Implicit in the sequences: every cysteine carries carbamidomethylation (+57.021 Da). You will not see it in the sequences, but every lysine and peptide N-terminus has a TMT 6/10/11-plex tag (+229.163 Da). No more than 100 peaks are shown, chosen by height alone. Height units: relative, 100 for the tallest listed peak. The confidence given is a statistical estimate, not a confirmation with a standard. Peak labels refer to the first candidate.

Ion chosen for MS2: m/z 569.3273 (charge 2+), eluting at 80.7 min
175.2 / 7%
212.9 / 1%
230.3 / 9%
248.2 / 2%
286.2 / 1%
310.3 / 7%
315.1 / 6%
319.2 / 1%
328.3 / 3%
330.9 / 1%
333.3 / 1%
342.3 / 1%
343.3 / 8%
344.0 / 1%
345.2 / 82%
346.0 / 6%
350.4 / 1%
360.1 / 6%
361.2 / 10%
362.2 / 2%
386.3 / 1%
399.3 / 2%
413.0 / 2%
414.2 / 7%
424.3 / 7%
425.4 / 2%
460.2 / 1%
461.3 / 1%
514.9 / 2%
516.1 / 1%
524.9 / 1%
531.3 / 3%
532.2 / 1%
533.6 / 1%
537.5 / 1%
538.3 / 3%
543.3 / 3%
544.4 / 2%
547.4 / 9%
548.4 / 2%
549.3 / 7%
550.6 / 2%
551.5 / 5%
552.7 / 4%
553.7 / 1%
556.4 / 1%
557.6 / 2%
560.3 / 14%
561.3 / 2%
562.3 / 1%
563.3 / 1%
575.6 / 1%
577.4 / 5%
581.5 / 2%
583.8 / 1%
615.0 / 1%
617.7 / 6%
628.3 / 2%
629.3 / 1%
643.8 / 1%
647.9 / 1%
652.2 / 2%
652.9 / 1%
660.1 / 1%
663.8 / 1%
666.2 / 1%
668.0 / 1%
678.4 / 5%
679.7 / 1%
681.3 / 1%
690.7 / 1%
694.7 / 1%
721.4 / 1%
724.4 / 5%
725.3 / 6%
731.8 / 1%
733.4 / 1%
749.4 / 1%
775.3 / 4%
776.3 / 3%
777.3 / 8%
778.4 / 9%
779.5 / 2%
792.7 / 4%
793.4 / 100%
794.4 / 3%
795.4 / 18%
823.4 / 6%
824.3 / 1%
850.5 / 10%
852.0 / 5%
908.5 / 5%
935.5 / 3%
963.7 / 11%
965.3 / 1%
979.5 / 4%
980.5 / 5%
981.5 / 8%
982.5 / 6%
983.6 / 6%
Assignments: 175.2 -> y1, 328.3 -> y3-17, 343.3 -> b1, 345.2 -> y3, 414.2 -> b2, 543.3 -> y5-18, 549.3 -> a3, 560.3 -> precursor-18^2+, 577.4 -> b3, 678.4 -> b4, 724.4 -> y6, 778.4 -> y7-17, 779.5 -> y7-17 iso1, 793.4 -> b5, 794.4 -> b5 iso1, 795.4 -> y7, 850.5 -> b6, 963.7 -> b7
Likeliest peptide: LAYTN[Deamidated]GLR
Probability: 0.99
PTMs: deamidation on N5
Formula: C48[13C]4H85N12[15N]O15
Theoretical neutral mass: 1136.6393 Da
Error: +0.7 ppm
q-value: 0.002
Protein match: Stress-induced-phosphoprotein 1 (PAPYR_2912, A0ABQ8UND4)
Neutral mass: 1136.640 Da

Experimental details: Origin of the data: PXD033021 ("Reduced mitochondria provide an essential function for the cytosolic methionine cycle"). This one is from Paratrimastix pyriformis. Sample details: material: cells; tmt channels: differential centrifugation subcellular fractions (LOPIT). Proteins were digested with trypsin. MS instrument: Orbitrap Fusion | fragmentation: CID. Low-resolution MS/MS; allow 0.5 m/z on fragment masses.